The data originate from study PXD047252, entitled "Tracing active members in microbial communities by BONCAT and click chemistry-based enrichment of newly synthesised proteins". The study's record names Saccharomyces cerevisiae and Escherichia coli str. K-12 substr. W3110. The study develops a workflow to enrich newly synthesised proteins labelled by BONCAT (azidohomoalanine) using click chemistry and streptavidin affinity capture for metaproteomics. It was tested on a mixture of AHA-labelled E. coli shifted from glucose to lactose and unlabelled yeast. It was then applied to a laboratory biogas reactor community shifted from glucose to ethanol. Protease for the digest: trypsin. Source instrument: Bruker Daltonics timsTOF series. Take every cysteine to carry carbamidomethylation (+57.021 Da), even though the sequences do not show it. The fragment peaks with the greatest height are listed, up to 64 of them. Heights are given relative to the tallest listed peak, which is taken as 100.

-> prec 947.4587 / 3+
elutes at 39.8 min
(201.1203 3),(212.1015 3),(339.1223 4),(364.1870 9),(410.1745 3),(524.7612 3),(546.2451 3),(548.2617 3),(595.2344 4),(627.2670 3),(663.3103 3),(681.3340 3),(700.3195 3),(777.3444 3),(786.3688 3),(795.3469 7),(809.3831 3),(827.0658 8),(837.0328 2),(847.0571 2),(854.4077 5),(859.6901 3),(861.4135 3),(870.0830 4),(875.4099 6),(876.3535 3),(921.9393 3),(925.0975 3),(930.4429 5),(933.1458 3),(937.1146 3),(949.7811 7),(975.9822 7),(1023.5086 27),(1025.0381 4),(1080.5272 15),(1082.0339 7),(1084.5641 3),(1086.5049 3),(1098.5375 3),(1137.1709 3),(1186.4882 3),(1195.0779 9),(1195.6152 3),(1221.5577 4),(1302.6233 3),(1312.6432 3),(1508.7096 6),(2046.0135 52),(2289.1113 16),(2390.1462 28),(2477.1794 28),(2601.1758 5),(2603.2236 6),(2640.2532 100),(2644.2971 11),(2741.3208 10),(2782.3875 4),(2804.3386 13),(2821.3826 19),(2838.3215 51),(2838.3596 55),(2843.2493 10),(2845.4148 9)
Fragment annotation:
1508.71  y14
2046.01  y19
1023.51  y19²⁺
1080.53  y20²⁺ +N
2289.11  y21 +E
2390.15  y22 +T
2477.18  y23 +S
2640.25  y24 +Y
201.12  b2 +TV
364.19  b3 +Y
795.35  b7
663.31  b6-H2O
777.34  b7-H2O
212.10  NP internal
Candidate: TVYSTENPDLLVLEFRNDTSAGDGAR (high)
PTMs: none; Chemical formula: C121H190N34O45; Explained intensity: 47%; Cleavages seen: 7 of 25; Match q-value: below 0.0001; From protein: Phosphoribosylaminoimidazole-succinocarboxamide synthase (purC, P0A7D9); Residues: 14-39; Species: Escherichia coli; Measured neutral mass: 2839.354 Da; Order not fixed by the main ion series: T1-V2, P8-V12, L13-R26